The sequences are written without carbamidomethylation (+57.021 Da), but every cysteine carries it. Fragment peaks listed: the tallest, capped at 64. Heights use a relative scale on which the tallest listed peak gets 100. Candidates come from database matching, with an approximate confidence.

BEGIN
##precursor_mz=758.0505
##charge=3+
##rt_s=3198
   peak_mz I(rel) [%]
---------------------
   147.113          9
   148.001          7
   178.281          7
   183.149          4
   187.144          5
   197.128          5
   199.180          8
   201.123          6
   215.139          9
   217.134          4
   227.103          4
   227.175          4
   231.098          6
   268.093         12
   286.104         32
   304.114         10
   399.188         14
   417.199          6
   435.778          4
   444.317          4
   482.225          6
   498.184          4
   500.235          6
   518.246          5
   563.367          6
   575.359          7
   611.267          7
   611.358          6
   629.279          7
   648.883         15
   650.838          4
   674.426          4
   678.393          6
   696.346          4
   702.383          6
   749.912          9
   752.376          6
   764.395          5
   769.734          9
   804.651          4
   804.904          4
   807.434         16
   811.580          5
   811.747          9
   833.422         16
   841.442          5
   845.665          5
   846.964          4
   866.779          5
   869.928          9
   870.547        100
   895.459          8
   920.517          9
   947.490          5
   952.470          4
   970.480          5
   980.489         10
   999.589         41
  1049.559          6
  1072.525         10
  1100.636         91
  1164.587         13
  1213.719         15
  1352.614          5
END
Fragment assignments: y1 = 147.113; y4 = 563.367; y5 = 678.393; y6 = 807.434; y7 = 920.517; y8 = 1049.559; y9 = 1164.587; y17^2 = 1072.525; b6 = 702.383; b7 = 833.422; b8 = 980.489; b11 = 1352.614; prec-NH3^3 = 752.376
Interpretation: KPEISFMFQDEIEDFLRK
Assignment confidence: 99%
Alternatives: -
PTMs: none; Elemental formula: C104H158N24O31S; Calculated mass: 2271.1246 Da; Matched intensity: 17%; Bonds covered: 11 of 17; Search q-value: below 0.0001; Precursor neutral mass: 2271.130 Da; Order taken from the database: P2-F6, F15-R17
Another precursor seems to contribute: DSTLTEPVVMALLK, charge 2, m/z 758.92; its peaks: b3 = 304.114; b4 = 417.199; y4 = 444.317; b5 = 518.246; y5 = 575.359; y6 = 674.426; y8 = 870.547; y9 = 999.589; y10 = 1100.636; y11 = 1213.719

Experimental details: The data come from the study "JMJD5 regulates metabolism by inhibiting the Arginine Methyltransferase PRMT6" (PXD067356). Species in the dataset: Homo sapiens and Mus musculus. Cleaved with trypsin. Fragmentation was carried out by HCD, with Orbitrap Fusion Lumos as the instrument.